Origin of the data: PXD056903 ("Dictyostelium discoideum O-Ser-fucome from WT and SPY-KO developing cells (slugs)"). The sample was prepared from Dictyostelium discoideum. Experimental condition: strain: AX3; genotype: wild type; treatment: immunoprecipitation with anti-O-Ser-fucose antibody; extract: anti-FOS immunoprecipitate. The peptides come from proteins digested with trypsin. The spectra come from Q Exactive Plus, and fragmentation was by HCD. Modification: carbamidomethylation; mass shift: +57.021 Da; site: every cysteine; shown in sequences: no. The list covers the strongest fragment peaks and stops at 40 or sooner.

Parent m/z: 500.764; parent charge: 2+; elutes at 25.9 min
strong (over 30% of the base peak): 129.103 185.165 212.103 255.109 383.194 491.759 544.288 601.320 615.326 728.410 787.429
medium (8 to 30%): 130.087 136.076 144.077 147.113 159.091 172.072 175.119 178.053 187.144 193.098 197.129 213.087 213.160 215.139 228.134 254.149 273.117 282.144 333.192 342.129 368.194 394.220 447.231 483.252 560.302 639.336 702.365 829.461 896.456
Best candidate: NGTLAPNWK
Posterior probability: 0.99
Mods: none
Matched intensity: 59%
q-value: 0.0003
Protein: Small ribosomal subunit protein uS15 (rps13, Q54PH8)
Organism: Dictyostelium discoideum
Observed mass: 999.513 Da
Marked peaks:
544.288	y4
491.759	p-H2O^2
615.326	y5
728.410	y6
255.109	b3-H2O
129.103	y1-H2O
212.103	internal PN
333.192	y2
172.072	b2
273.117	b3
147.113	y1
215.139	internal TL
130.087	y1-NH3
447.231	y3
368.194	b4-H2O
187.144	internal TL-CO
829.461	y7
159.091	imm W
144.077	a2
197.129	internal TL-H2O